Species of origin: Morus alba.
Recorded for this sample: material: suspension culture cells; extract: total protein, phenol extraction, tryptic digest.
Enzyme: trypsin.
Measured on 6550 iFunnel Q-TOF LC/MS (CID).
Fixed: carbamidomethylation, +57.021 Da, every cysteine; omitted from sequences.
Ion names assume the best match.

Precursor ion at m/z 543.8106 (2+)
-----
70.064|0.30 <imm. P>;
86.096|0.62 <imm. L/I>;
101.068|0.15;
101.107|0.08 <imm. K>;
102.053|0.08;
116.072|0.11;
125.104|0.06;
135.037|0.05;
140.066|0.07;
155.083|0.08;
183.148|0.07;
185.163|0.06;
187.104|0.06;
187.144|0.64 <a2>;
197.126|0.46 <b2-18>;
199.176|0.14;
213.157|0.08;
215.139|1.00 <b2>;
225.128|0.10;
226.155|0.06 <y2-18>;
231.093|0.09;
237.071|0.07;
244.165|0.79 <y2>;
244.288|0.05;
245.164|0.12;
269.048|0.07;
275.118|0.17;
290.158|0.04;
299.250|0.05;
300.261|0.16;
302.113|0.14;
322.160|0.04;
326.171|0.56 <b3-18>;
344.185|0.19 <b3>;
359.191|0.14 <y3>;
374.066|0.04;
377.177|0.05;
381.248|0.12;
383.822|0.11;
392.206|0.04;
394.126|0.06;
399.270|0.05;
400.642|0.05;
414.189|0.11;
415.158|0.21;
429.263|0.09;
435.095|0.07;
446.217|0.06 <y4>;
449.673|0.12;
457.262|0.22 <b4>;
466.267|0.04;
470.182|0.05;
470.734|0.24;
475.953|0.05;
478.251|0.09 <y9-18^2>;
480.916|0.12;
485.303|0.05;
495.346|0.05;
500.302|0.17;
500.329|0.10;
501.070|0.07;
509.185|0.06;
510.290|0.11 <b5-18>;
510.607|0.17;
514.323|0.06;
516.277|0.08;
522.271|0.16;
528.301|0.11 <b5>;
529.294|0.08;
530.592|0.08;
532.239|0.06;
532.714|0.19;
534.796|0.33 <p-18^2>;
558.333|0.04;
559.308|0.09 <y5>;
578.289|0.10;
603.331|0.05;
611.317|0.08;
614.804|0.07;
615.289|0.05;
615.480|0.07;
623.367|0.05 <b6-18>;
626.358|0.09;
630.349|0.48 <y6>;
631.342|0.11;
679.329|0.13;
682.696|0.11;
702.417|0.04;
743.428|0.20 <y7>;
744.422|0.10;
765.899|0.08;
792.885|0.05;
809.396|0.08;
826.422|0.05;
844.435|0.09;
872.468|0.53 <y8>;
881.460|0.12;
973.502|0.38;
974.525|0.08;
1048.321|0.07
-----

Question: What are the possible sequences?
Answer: LTEIALSDPK (fairly high, 90%)

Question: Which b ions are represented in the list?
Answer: b2, b3, b4 and b5.

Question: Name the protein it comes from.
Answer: Putative transcription factor PosF21 (L484_019401, W9SFG5, Morus notabilis), residues 368 to 377.

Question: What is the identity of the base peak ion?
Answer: mz=215.139; ion=b2; description=the first 2 residues (LT), charge 1+

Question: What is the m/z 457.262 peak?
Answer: The ion b4 accounts for m/z 457.262: the first 4 residues (LTEI), charge 1+.